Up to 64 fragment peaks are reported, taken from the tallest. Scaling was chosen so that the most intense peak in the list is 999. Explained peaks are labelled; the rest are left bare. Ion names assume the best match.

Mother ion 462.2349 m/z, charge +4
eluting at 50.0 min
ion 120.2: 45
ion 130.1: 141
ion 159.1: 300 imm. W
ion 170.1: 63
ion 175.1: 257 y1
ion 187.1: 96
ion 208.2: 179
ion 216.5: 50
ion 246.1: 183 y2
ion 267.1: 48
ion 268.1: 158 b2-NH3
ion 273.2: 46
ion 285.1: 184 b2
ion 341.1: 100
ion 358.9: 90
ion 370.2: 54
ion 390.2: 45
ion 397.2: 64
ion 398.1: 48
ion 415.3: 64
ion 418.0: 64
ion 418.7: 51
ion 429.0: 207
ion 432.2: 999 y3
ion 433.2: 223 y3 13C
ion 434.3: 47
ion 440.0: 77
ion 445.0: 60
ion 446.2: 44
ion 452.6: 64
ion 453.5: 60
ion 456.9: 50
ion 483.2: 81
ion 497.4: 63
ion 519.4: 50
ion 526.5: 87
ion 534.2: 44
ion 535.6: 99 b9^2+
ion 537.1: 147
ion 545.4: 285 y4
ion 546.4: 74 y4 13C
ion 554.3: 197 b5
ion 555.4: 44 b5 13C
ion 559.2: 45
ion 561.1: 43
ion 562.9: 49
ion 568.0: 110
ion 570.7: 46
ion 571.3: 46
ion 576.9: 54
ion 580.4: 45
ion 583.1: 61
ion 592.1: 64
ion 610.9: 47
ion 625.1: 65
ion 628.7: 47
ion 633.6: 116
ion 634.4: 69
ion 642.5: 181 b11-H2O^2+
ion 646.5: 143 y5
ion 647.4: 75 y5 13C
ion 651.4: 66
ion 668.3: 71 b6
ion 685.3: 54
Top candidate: QRPGDNKWSMTIWAR, confident, 99%
Modified residues: none; Formula: C81H124N26O22S; Monoisotopic mass: 1844.9104 Da; Backbone bonds with an ion: 9 of 14; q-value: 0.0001; Observed mass: 1844.910 Da

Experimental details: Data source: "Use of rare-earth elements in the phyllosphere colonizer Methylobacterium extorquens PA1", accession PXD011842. The sample was sourced from Methylorubrum extorquens PA1. Peptides were generated by digestion with trypsin. The measurements used Orbitrap Fusion as the mass spectrometer and HCD for fragmentation. Expect fragment mass errors of up to 0.5 m/z.